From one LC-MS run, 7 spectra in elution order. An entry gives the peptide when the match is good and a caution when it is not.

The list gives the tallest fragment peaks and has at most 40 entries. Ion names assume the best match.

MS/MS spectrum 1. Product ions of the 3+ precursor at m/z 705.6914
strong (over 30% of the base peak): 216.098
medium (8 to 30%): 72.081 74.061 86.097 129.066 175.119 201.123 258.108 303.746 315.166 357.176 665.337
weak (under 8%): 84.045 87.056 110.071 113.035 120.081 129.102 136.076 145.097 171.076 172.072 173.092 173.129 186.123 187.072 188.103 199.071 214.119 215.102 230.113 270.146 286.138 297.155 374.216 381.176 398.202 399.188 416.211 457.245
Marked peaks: imm V 72.081 | a1 74.061 | imm E-H2O 84.045 | imm L/I 86.097 | imm N 87.056 | imm H 110.071 | int(AG) 129.066 | imm Y 136.076 | int(TA-CO) 145.097 | int(TA) 173.092 | int(VT-CO) 173.129 | y1 175.119 | int(NV-CO) 186.123 | int(GE) 187.072 | a2 188.103 | b2-NH3 199.071 | int(VT) 201.123 | int(NV) 214.119 | b2 216.098 | int(TQ) 230.113 | int(AGE) 258.108 | b3-H2O 297.155 | b3 315.166 | y3 374.216 | b4-H2O 398.202 | b4-NH3 399.188 | b4 416.211 | y6 665.337
Best hit: TNVTAGEAGGITQHIGAYQAR 90%

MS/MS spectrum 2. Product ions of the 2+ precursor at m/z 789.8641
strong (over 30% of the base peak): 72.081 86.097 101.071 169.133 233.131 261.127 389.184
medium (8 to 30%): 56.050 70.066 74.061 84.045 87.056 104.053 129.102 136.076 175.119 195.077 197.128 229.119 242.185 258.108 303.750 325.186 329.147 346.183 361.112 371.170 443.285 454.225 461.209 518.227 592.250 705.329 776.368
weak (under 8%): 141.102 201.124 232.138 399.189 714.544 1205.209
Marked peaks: imm V 72.081 | imm E-H2O 84.045 | imm L/I 86.097 | imm N 87.056 | imm Q 101.071 | imm M 104.053 | y1 175.119 | b2-CH4SO 197.128 | y2 232.138 | a2 233.131 | int(QE) 258.108 | b2 261.127 | b3-CH4SO 325.186 | int(QEA) 329.147 | y3 346.183 | b3-H2O 371.170 | b3 389.184 | b4-CH4SO 454.225 | y4 461.209 | b4 518.227 | y5 592.250 | y6 705.329 | y7 776.368
Best hit: M(+15.99)LQEAVDALMDNGR 99%

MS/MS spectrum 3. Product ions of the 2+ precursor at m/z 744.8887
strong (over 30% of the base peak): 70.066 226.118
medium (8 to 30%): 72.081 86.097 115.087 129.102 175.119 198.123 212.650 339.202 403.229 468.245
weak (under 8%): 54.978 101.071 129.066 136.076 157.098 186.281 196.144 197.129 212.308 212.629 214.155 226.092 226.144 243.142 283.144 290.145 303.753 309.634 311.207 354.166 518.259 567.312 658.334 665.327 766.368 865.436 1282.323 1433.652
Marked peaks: imm P 70.066 | imm V 72.081 | imm L/I 86.097 | imm Q 101.071 | a2 129.102 | b2 157.098 | y1 175.119 | int(VP) 197.129 | int(PQ-CO) 198.123 | int(PQ) 226.118 | y2 290.145 | int(PQI) 339.202 | y3 403.229 | int(PQIE) 468.245 | y4 518.259 | int(PQIEV) 567.312 | y11-NH3²⁺ 658.334 | y5 665.327 | y6 766.368 | y7 865.436
Best hit: GVPQIEVTFDIDR 99%

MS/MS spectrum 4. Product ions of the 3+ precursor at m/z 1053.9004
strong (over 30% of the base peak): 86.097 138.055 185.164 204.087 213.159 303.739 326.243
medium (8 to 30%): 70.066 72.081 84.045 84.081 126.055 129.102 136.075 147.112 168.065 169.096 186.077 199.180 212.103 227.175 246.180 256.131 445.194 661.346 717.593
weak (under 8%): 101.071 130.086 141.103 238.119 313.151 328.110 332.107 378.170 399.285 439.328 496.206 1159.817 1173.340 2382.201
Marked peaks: imm P 70.066 | imm V 72.081 | imm E-H2O 84.045 | imm K-NH3 84.081 | imm L/I 86.097 | imm Q 101.071 | y1-H2O 129.102 | y1-NH3 130.086 | imm Y 136.075 | int(PA-CO) 141.103 | y1 147.112 | int(PA) 169.096 | a2 185.164 | int(LI-CO) 199.180 | int(PN) 212.103 | b2 213.159 | int(LI) 227.175 | int(PAS-H2O) 238.119 | y2 246.180 | int(PAS) 256.131 | int(PNT) 313.151 | b3 326.243 | int(TDD) 332.107 | b4 439.328 | int(ITDD) 445.194 | y11²⁺ 661.346
Best hit: LVLITDDLKPYPNTPASIQQTEVDYVVK 60%

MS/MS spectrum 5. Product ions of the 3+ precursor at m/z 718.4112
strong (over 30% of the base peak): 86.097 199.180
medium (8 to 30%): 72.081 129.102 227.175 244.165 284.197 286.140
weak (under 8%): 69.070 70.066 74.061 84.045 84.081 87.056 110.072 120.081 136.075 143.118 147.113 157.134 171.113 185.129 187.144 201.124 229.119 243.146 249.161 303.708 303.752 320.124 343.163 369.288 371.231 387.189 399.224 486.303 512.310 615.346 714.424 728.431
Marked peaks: imm P 70.066 | imm V 72.081 | y1²⁺ 74.061 | imm E-H2O 84.045 | imm K-NH3 84.081 | imm L/I 86.097 | imm N 87.056 | y1-H2O 129.102 | int(IG-CO) 143.118 | y1 147.113 | int(IG) 171.113 | a2 199.180 | int(ID-CO) 201.124 | b2 227.175 | int(ID) 229.119 | int(GGK) 243.146 | y2 244.165 | b3 284.197 | int(GID) 286.140 | int(DLGT) 387.189 | int(IGID) 399.224 | y5 486.303 | b5 512.310 | y6 615.346 | y7 728.431
Best hit: IIGIDLGTTNSAVAVLEGGKPK 90%

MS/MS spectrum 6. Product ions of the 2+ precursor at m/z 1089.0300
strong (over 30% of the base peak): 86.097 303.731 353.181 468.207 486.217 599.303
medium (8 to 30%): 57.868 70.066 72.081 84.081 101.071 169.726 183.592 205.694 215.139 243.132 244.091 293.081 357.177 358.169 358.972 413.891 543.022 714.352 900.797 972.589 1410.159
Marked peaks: imm K-NH3 84.081 | imm L/I 86.097 | imm Q 101.071 | a2 215.139 | b2 243.132 | b3-H2O 353.181 | int(LQD) 357.177 | b4-H2O 468.207 | b4 486.217 | b5 599.303
Best hit: ELQDIIAILGM(+15.99)DELSDEEK 60%

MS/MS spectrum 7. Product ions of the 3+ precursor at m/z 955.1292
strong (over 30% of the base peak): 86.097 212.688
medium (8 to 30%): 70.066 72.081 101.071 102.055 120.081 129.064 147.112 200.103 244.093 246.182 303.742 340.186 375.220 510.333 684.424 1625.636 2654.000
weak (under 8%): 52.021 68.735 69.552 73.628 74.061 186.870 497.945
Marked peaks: imm P 70.066 | imm V 72.081 | y1²⁺ 74.061 | imm L/I 86.097 | imm Q 101.071 | a1 102.055 | imm F 120.081 | y1 147.112 | int(QA) 200.103 | int(NE) 244.093 | y2 246.182 | int(EPL) 340.186 | y3 375.220 | y6 684.424
Best hit: ETTGNEPLEVFEQAMENIM(+15.99)PVLEVK 30%; or ETTGNEPLEVFEQAM(+15.99)ENIMPVLEVK 30%

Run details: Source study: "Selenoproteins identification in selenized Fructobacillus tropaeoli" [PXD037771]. The specimen is from Fructobacillus tropaeoli. The sample: strain: CRL 2034; material: cell-free extract; medium: MRSf; time: 24 h growth; extract: size-exclusion chromatography selenium peak fraction, trypsin digest. Protein digestion was performed with trypsin. Tandem mass spectra were obtained on Q Exactive HF by means of HCD fragmentation.